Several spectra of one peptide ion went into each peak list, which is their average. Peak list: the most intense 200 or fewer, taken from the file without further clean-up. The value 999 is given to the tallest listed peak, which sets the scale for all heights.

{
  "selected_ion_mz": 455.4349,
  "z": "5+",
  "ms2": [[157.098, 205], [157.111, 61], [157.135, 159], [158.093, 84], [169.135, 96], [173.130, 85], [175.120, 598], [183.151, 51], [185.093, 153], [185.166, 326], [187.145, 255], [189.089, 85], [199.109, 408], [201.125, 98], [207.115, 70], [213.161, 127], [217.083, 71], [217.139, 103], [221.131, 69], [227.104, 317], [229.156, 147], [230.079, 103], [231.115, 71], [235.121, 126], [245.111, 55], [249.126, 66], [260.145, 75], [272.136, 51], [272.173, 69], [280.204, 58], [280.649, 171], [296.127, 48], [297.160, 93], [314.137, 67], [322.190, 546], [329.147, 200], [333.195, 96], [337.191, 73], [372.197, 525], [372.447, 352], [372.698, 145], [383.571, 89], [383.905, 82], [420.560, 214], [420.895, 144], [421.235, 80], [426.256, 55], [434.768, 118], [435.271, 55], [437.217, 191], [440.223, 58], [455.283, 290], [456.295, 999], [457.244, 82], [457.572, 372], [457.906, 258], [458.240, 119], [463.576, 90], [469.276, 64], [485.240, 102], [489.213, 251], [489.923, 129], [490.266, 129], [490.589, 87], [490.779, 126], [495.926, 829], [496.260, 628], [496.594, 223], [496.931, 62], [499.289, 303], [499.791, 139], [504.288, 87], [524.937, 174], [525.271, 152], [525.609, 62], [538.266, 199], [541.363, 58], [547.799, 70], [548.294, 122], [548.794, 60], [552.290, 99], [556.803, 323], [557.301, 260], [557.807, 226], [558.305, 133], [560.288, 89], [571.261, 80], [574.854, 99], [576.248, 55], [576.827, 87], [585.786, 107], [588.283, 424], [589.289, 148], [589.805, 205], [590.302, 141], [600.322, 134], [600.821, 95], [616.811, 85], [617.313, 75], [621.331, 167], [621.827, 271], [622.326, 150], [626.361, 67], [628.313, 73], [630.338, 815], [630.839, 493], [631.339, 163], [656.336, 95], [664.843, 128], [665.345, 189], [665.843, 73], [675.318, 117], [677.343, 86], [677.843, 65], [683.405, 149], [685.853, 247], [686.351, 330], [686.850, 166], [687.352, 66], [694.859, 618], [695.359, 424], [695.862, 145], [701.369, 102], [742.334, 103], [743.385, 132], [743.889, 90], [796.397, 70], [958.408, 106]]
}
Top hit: MKNDVISPEFDENGRPLRR (confidence 0.99)
Chemical formula: C96H157N31O31S | Share of listed intensity explained: 59% | Protein's organism: Escherichia coli
Peak assignments:
157.098 SP-28 internal
157.111 y1-18
158.093 y1-17
173.130 IS-28 internal
175.120 y1
185.093 SP internal
185.166 VI-28 internal
199.109 PE-28 internal
201.125 IS internal
213.161 VI internal
227.104 PE internal
230.079 ND internal
245.111 b4^2+
260.145 b2
296.127 SPE-18 internal
314.137 SPE internal
329.147 NDV internal
333.195 y8^3+
420.560 y10^3+
420.895 y10^3+ M+1
421.235 y10^3+ M+2
426.256 y7-17^2+
434.768 y7^2+
435.271 y7^2+ M+1
457.244 KNDV internal
463.576 y11^3+
489.213 b4
490.779 y8-17^2+
495.926 y12^3+
496.260 y12^3+ M+1
496.594 y12^3+ M+2
496.931 y12^3+ M+3
499.289 y8^2+
499.791 y8^2+ M+1
524.937 y13^3+
525.271 y13^3+ M+1
525.609 y13^3+ M+2
541.363 y4
547.799 y9-18^2+
548.294 y9-17^2+
548.794 y9-17^2+ M+1
556.803 y9^2+
557.301 y9^2+ M+1
557.807 y9^2+ M+2
558.305 y9^2+ M+3
560.288 a5
571.261 b5-17
588.283 b5
589.289 b5 M+1
621.331 y10-18^2+
621.827 y10-17^2+
622.326 y10-17^2+ M+1
630.338 y10^2+
630.839 y10^2+ M+1
631.339 y10^2+ M+2
685.853 y11-18^2+
686.351 y11-17^2+
686.850 y11-17^2+ M+1
687.352 y11-17^2+ M+2
694.859 y11^2+
695.359 y11^2+ M+1
695.862 y11^2+ M+2
701.369 b6
743.385 y12^2+
743.889 y12^2+ M+1

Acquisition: Species of origin: Escherichia coli. MS2 fragmentation method: HCD.